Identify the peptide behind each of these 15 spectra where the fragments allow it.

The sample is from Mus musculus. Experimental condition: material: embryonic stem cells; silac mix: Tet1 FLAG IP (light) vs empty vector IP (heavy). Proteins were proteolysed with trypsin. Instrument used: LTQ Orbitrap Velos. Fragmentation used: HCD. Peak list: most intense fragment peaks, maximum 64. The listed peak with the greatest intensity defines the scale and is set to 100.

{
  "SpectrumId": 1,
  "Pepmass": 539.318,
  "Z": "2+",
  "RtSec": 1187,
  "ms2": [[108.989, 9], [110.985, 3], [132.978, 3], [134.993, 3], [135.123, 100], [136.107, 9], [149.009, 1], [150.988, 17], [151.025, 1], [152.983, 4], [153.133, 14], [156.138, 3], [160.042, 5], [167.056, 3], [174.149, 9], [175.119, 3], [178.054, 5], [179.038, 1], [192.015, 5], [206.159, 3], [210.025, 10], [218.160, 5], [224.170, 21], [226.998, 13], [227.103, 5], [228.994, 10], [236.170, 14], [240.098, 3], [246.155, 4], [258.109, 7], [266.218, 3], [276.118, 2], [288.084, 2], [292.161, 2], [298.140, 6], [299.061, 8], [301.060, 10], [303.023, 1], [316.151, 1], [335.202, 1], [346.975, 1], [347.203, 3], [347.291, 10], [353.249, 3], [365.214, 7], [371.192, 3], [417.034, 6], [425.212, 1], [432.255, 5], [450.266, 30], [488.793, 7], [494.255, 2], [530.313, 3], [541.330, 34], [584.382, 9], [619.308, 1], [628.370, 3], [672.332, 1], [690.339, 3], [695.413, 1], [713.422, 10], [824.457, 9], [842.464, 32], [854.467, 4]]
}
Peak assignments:
y1	153.133
y2	224.170
y4	450.266
y5	584.382
y6	713.422
y7	842.464
y8++	488.793
b2	236.170
b3	365.214
b4	494.255
b5	628.370
b7	854.467
y1-H2O	135.123
y1-NH3	136.107
y2-H2O	206.159
y3-H2O	335.202
y4-H2O	432.255
y6-H2O	695.413
y7-H2O	824.457
b2-H2O	218.160
b3-H2O	347.203
precursor-H2O++	530.313
PEA internal	298.140
Peptide call: TK[Label:13C(6)]EEK[Label:13C(6)]PEAK[Label:13C(6)] (firm)
Share of listed intensity explained: 57%; Precursor neutral mass: 1076.621 Da

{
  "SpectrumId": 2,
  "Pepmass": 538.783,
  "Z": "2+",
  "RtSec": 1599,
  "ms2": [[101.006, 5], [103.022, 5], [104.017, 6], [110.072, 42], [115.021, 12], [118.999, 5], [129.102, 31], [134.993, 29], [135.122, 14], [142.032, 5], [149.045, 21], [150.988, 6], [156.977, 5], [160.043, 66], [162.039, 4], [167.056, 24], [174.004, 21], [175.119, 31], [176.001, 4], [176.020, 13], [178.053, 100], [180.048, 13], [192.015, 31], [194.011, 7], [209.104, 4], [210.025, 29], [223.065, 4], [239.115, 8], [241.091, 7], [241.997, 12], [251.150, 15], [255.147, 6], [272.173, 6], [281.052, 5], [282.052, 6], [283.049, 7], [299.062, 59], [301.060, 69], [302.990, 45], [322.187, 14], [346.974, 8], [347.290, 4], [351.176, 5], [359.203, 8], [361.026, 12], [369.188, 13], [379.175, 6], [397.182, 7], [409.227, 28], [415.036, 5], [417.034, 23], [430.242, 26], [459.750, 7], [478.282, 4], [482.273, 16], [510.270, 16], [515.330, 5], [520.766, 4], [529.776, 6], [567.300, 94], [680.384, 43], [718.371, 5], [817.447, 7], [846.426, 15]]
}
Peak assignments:
y1	175.119
y2	272.173
y3	359.203
y4	430.242
y5	567.300
y6	680.384
y7	817.447
y7++	409.227
y8++	459.750
b4	397.182
b5	510.270
b7	718.371
y2-NH3	255.147
b4-H2O	379.175
a4	369.188
a5	482.273
precursor-H2O++	529.776
LHA internal	322.187
imm H	110.072
Peptide call: GTTHLHASPR (firm)
Share of listed intensity explained: 33%; Precursor neutral mass: 1075.551 Da

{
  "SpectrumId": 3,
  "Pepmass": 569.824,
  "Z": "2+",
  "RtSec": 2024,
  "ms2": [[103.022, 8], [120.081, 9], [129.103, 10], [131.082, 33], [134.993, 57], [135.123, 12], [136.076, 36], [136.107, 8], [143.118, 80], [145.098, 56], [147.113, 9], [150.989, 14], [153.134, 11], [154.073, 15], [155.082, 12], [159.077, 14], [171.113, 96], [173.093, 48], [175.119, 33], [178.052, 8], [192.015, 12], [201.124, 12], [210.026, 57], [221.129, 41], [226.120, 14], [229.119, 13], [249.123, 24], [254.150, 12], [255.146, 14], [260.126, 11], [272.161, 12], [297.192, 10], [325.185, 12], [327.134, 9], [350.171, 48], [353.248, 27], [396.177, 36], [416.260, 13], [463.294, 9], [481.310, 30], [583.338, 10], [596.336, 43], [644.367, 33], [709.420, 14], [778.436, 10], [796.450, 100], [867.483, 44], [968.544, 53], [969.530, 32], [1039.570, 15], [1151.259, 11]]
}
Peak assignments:
y1	153.134
y3	353.248
y4	481.310
y5	596.336
y6	709.420
y7	796.450
y8	867.483
y9	968.544
y10	1039.570
b2	171.113
b3	272.161
y1-H2O	135.123
y1-NH3	136.107
y4-H2O	463.294
y7-H2O	778.436
b3-H2O	254.150
b4-H2O	325.185
a2	143.118
AS-CO internal	131.082
AT-CO internal	145.098
AT-H2O internal	155.082
AS internal	159.077
AT internal	173.093
SL internal	201.124
LD internal	229.119
TAS internal	260.126
Peptide call: VATASLDQTVK[Label:13C(6)] (firm)
Share of listed intensity explained: 58%; Precursor neutral mass: 1137.633 Da

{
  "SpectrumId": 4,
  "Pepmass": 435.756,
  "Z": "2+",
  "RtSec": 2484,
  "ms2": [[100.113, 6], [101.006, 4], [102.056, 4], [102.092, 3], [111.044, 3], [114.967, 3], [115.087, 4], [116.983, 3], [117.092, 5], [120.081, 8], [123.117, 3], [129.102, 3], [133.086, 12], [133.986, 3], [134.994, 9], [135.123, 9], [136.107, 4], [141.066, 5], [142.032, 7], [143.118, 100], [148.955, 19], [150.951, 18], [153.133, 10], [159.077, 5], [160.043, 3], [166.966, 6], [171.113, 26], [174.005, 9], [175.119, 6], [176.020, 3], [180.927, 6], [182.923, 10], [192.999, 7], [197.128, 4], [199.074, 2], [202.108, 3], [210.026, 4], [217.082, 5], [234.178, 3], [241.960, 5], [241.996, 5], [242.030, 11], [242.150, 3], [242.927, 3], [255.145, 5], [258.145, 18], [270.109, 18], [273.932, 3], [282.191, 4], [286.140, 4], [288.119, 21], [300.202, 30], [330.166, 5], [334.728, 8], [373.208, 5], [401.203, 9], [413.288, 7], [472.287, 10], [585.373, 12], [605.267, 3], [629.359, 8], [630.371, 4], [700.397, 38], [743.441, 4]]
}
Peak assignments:
y1	153.133
y2	300.202
y3	413.288
y5	629.359
y6	700.397
b2	171.113
b3	242.150
y1-H2O	135.123
y1-NH3	136.107
y2-H2O	282.191
a2	143.118
VAS internal	258.145
ASE-H2O internal	270.109
ASE internal	288.119
SEI internal	330.166
ASEI internal	401.203
imm E	102.056
imm F	120.081
Peptide call: AVASEIFK[Label:13C(6)] (firm)
Share of listed intensity explained: 55%; Precursor neutral mass: 869.497 Da

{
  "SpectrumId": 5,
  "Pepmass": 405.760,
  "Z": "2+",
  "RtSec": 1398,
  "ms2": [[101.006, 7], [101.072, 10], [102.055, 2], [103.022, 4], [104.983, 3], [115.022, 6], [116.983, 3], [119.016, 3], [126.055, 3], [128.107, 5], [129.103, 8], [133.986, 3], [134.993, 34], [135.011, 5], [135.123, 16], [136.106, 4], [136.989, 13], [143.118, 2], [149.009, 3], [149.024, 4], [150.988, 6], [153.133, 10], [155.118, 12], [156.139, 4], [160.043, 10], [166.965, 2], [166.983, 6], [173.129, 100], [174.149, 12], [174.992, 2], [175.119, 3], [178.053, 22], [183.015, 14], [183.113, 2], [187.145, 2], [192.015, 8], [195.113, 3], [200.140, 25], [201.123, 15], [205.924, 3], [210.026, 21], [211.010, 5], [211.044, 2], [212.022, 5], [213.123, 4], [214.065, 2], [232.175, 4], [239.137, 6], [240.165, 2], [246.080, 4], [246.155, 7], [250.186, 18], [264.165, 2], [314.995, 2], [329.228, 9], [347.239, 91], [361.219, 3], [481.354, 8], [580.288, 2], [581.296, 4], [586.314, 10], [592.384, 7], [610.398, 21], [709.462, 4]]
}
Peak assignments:
y1	153.133
y2	250.186
y3	347.239
y4	481.354
y5	610.398
y6	709.462
b2	201.123
y1-H2O	135.123
y1-NH3	136.106
y2-H2O	232.175
y3-H2O	329.228
y5-H2O	592.384
b2-H2O	183.113
a2	173.129
PP internal	195.113
EK[Label:13C(6)]-H2O internal	246.155
EK[Label:13C(6)] internal	264.165
EK[Label:13C(6)]P internal	361.219
imm E	102.055
Peptide call: TVEK[Label:13C(6)]PPK[Label:13C(6)] (firm)
Share of listed intensity explained: 51%; Precursor neutral mass: 809.505 Da

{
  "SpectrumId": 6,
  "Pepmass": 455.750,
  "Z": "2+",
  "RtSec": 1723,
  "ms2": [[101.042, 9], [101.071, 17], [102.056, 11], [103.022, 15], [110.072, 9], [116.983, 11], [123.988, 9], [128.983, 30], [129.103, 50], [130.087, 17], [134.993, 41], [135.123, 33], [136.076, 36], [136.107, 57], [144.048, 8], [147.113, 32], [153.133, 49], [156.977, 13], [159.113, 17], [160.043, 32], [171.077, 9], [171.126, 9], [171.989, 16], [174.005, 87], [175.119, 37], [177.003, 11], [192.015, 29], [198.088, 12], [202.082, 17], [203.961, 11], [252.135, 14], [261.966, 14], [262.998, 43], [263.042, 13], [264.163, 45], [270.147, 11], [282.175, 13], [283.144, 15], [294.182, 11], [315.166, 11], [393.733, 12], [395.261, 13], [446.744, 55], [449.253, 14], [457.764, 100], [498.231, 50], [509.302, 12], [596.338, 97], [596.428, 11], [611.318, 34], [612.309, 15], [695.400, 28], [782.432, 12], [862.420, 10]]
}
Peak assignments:
y1	153.133
y2	282.175
y3	395.261
y4	509.302
y5	596.338
y6	695.400
y7	782.432
b3	315.166
y1-H2O	135.123
y1-NH3	136.107
y2-H2O	264.163
b2-H2O	198.088
b5-H2O	498.231
b6-H2O	611.318
b6-NH3	612.309
a1	101.071
precursor-H2O++	446.744
imm E	102.056
Peptide call: QSVSNLEK[Label:13C(6)] (firm)
Share of listed intensity explained: 41%; Precursor neutral mass: 909.485 Da

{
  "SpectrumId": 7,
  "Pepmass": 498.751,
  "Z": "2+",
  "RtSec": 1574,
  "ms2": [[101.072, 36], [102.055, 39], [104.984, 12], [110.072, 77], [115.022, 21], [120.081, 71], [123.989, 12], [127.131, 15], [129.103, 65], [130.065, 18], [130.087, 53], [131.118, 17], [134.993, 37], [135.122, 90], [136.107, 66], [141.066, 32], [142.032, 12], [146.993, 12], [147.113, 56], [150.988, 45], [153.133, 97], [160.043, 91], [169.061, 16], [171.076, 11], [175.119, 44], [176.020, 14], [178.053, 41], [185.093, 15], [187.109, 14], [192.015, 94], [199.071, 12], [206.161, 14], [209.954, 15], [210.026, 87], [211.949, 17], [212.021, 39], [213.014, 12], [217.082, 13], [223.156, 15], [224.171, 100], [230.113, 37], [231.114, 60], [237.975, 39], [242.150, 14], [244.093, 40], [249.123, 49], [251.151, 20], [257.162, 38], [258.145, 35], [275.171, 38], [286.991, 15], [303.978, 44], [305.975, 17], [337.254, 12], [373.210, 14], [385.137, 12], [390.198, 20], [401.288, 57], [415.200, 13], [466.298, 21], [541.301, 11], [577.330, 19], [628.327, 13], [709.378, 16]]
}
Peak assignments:
y1	153.133
y2	224.171
y3	337.254
y4	466.298
y6	709.378
y1-H2O	135.122
y1-NH3	136.107
y2-H2O	206.161
y5-NH3	577.330
b2-H2O	169.061
b4-H2O	385.137
a1	102.055
imm Q	101.072
Peptide call: EGTDQELAK[Label:13C(6)] (firm)
Share of listed intensity explained: 24%; Precursor neutral mass: 995.487 Da

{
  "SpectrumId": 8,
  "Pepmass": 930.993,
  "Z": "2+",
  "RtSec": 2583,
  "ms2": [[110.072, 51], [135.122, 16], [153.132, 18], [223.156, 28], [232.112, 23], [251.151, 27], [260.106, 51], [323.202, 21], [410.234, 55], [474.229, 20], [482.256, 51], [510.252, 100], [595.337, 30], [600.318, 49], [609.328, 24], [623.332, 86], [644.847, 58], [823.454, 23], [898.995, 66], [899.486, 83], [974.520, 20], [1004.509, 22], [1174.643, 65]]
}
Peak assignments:
y1	153.132
y4	474.229
b2	260.106
b4	510.252
b5	623.332
b8	974.520
b11++	609.328
b12++	644.847
y1-H2O	135.122
y3-CH4SO	323.202
y4-CH4SO	410.234
y12-CH4SO	1174.643
b11-H2O++	600.318
a2	232.112
a4	482.256
a5	595.337
precursor-CH4SO++	898.995
IH-CO internal	223.156
IH internal	251.151
imm H	110.072
Peptide call: C[Carbamidomethyl]VIHIHTLATAAVSSM[Oxidation]K[Label:13C(6)] (firm)
Share of listed intensity explained: 87%; Precursor neutral mass: 1859.971 Da

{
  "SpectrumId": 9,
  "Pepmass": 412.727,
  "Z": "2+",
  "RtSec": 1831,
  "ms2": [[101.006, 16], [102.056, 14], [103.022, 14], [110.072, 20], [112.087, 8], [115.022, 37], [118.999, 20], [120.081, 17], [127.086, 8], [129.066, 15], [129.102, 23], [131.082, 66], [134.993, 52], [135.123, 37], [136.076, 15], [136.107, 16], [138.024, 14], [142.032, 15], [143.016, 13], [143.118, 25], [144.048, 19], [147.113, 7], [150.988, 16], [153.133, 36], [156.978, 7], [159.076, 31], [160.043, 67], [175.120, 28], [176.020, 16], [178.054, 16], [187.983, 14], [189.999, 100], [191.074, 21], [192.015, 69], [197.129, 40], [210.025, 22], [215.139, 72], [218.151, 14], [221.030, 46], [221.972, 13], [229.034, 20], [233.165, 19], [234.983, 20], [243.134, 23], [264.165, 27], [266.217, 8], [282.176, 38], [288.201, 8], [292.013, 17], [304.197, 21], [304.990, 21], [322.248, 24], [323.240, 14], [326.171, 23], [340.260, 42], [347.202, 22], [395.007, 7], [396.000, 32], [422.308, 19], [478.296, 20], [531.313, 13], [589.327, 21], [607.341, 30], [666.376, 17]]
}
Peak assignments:
y1	153.133
y2	266.217
y3	323.240
y4	422.308
y6	666.376
b2	159.076
y1-H2O	135.123
y1-NH3	136.107
a2	131.082
imm E	102.056
Peptide call: SAEDVGLK[Label:13C(6)] (good)
Share of listed intensity explained: 16%; Precursor neutral mass: 823.439 Da

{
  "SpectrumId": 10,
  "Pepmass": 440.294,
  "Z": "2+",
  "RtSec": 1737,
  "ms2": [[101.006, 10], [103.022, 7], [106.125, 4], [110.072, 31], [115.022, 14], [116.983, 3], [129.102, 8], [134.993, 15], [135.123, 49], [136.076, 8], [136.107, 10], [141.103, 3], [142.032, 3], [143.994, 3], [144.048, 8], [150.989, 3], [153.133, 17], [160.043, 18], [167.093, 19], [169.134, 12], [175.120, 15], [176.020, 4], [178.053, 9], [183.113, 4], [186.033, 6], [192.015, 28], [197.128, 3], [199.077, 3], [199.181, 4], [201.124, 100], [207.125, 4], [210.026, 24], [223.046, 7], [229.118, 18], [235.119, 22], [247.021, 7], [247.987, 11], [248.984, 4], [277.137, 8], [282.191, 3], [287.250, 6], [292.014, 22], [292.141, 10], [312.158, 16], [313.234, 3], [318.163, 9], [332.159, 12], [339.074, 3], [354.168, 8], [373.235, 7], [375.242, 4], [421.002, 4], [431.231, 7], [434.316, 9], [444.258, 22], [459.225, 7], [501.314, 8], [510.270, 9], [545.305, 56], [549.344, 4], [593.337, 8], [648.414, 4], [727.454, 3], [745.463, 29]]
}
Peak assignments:
y1	153.133
y2	287.250
y3	434.316
y4	549.344
y5	648.414
y6	745.463
y6++	373.235
b5	593.337
b6	727.454
y1-H2O	135.123
y1-NH3	136.107
b3-H2O	313.234
Peptide call: K[Label:13C(6)]PVDFK[Label:13C(6)]K[Label:13C(6)] (good)
Share of listed intensity explained: 19%; Precursor neutral mass: 878.573 Da

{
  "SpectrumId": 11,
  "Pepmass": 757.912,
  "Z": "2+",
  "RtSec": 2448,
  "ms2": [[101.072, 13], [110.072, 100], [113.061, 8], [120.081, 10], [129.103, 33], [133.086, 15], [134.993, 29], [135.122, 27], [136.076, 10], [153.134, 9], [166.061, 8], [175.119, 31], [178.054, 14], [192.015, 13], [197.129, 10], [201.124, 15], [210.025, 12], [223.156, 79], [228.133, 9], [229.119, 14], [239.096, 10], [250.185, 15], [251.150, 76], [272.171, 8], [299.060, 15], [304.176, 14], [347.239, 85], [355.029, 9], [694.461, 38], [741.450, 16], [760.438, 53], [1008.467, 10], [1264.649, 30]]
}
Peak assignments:
y1	153.134
y2	250.185
y3	347.239
y12	1264.649
b2	251.150
y1-H2O	135.122
b3-H2O	304.176
a2	223.156
SL internal	201.124
imm H	110.072
Peptide call: HLAESESLLTSPPK[Label:13C(6)] (fair)
Precursor neutral mass: 1513.809 Da

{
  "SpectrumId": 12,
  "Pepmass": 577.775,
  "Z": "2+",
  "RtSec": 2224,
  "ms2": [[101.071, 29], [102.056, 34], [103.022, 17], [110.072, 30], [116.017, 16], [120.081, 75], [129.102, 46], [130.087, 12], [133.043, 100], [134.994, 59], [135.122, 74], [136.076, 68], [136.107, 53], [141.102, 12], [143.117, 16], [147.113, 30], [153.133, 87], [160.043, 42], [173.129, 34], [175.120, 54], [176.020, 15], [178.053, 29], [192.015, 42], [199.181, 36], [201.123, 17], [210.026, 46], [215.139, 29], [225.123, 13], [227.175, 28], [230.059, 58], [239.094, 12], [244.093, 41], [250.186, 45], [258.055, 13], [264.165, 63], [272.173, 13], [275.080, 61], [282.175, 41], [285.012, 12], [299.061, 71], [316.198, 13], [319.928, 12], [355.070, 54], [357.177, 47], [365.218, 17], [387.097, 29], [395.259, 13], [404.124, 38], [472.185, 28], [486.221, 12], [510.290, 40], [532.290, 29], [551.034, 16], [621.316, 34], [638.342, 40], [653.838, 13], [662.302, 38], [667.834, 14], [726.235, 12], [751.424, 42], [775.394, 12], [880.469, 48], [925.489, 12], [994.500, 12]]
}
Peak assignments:
y1	153.133
y2	282.175
y3	395.259
y4	510.290
y5	638.342
y6	751.424
y7	880.469
y8	994.500
b2	275.080
b3	404.124
y1-H2O	135.122
y1-NH3	136.107
y2-H2O	264.165
y5-NH3	621.316
b2-NH3	258.055
b3-NH3	387.097
a1	133.043
NEL internal	357.177
ELQD internal	486.221
imm Q	101.071
imm E	102.056
Peptide call: C[Carbamidomethyl]NELQDIEK[Label:13C(6)] (firm)
Share of listed intensity explained: 41%; Precursor neutral mass: 1153.535 Da

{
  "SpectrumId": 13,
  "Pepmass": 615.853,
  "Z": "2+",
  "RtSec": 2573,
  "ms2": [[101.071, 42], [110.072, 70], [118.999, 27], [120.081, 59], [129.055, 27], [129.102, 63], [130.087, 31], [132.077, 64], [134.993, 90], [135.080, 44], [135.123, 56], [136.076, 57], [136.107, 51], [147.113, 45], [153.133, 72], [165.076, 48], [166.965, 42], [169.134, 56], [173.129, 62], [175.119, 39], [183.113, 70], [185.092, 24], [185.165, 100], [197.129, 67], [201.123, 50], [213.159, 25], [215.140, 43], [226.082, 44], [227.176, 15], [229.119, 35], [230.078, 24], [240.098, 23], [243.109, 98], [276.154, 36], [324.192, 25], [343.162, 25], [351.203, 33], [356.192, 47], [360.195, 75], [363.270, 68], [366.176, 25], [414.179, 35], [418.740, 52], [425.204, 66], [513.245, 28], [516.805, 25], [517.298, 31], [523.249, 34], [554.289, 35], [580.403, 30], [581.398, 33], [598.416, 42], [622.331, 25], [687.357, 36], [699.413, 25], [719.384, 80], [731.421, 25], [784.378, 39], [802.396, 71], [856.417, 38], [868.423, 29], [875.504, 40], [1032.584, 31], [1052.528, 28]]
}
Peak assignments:
y1	153.133
y3	363.270
y7	875.504
b2	243.109
b3	356.192
b7	868.423
y1-H2O	135.123
y1-NH3	136.107
b2-NH3	226.082
HEV internal	366.176
FHE internal	414.179
FHEV internal	513.245
imm Q	101.071
imm H	110.072
imm F	120.081
Peptide call: NQIFHEVPLK[Label:13C(6)] (speculative)
Precursor neutral mass: 1229.691 Da

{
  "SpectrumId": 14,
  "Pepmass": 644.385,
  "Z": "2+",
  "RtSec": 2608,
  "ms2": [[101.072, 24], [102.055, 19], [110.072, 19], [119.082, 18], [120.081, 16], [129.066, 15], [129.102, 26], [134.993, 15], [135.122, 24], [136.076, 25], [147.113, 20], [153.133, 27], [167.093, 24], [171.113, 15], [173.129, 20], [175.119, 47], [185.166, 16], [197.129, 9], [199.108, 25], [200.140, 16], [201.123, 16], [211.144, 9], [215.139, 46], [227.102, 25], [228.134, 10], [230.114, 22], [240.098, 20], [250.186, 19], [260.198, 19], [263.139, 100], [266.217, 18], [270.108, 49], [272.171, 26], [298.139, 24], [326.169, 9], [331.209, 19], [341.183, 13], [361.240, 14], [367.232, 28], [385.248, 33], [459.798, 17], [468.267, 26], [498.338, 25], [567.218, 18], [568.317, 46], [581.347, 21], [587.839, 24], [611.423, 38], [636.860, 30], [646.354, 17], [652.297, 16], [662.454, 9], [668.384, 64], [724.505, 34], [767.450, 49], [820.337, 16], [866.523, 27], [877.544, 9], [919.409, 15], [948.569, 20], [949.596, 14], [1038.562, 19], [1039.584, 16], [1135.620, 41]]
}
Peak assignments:
y1	153.133
y2	266.217
y6	662.454
y8	877.544
y9	948.569
y11++	587.839
b2	211.144
b11	1135.620
y1-H2O	135.122
imm Q	101.072
imm E	102.055
Peptide call: LPEASQSPLVLK[Label:13C(6)] (fair)
Precursor neutral mass: 1286.755 Da

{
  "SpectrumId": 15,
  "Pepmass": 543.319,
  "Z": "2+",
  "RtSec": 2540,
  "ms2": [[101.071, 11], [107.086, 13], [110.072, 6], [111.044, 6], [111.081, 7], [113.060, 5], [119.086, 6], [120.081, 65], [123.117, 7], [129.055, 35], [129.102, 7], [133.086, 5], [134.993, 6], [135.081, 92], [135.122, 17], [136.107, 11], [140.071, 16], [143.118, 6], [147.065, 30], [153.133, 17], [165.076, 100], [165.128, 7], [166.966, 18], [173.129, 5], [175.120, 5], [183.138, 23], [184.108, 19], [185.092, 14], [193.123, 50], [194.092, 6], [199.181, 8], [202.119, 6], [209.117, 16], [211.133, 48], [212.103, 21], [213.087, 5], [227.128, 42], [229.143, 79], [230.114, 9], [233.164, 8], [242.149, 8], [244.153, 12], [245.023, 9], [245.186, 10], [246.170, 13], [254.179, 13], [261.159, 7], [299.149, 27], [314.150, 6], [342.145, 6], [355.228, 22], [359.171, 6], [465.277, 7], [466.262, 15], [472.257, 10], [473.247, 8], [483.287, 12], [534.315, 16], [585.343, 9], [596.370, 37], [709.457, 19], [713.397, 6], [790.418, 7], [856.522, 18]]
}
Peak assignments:
y1	153.133
y2	254.179
y3	355.228
y4	483.287
y4++	242.149
y5	596.370
y6	709.457
y7	856.522
b2	230.114
y1-H2O	135.122
y1-NH3	136.107
y4-H2O	465.277
y4-NH3	466.262
b2-H2O	212.103
b2-NH3	213.087
b3-H2O	359.171
b4-H2O	472.257
b4-NH3	473.247
b5-H2O	585.343
b6-H2O	713.397
a1	101.071
a2	202.119
precursor-H2O++	534.315
imm F	120.081
Peptide call: QTFLLQTTK[Label:13C(6)] (firm)
Share of listed intensity explained: 32%; Precursor neutral mass: 1084.623 Da